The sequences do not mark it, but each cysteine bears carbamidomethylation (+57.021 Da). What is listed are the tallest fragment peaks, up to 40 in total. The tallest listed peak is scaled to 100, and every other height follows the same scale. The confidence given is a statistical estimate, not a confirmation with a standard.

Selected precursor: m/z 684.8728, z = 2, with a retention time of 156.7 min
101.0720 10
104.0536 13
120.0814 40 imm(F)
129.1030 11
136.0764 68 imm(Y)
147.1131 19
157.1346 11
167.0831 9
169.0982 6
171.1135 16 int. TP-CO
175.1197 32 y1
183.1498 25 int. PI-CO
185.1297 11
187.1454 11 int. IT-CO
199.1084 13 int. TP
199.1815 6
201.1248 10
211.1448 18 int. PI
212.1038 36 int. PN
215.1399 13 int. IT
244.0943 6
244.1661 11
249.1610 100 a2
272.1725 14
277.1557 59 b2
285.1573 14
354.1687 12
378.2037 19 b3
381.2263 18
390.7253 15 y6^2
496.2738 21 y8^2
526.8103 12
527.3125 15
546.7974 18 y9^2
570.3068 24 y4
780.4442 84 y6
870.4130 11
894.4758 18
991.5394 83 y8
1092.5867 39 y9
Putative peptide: YITPNPIFFTR
Reliability: secure, 99%
Mods: none
Monoisotopic mass: 1367.7238 Da
Mass error: +5.3 ppm
Protein's organism: Homo sapiens
Observed mass: 1367.731 Da
Order not fixed by the main ion series: Y1-I2, P4-N5, P6-I7, F8-T10

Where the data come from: Species: Homo sapiens. Fragment ions were generated by HCD.